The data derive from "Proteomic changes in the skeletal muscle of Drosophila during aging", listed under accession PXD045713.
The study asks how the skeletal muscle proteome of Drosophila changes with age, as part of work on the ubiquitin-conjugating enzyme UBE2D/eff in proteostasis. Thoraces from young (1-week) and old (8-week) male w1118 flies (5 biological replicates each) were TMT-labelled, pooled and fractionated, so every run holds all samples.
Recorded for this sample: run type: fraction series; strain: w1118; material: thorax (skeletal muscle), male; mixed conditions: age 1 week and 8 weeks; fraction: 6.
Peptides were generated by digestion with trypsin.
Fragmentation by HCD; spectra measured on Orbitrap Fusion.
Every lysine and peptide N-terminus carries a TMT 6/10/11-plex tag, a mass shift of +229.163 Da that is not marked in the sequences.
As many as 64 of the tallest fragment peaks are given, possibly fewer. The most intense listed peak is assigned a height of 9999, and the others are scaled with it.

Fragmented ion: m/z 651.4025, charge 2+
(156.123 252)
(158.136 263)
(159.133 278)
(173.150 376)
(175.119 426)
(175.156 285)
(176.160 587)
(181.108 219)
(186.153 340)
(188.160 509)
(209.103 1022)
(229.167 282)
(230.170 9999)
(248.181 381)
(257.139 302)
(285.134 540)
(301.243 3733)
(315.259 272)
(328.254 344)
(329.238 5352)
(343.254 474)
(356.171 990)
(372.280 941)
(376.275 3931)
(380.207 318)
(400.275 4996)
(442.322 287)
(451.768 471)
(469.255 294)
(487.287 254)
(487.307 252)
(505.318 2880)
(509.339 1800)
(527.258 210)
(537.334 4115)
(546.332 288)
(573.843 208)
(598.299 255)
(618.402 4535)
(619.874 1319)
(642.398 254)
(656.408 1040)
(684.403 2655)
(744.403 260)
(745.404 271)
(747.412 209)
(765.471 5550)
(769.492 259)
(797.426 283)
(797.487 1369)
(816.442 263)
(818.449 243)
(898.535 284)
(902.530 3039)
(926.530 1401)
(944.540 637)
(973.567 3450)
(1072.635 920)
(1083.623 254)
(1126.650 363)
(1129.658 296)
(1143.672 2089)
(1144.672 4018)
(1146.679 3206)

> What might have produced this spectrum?
VAHFLEK
Estimated confidence: 0.99

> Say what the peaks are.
{"181.108": "internal AH-CO", "209.103": "internal AH", "230.170": "intact tag", "257.139": "internal HF-CO", "285.134": "internal HF", "301.243": "a1", "329.238": "b1", "356.171": "internal AHF", "372.280": "a2", "376.275": "y1", "400.275": "b2", "451.768": "y5^2", "469.255": "internal AHFL", "487.287": "y6^2", "487.307": "y2-H2O", "505.318": "y2", "509.339": "a3", "527.258": "internal HFLE", "537.334": "b3", "618.402": "y3", "642.398": "parent-H2O^2", "656.408": "a4", "684.403": "b4", "765.471": "y4", "769.492": "a5", "797.487": "b5", "898.535": "a6", "902.530": "y5", "926.530": "b6", "973.567": "y6"}

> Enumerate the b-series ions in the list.
b1, b2, b3, b4, b5 and b6.

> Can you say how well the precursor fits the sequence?
The calculated m/z equals 651.4027; accordingly, the error equals -0.3 ppm.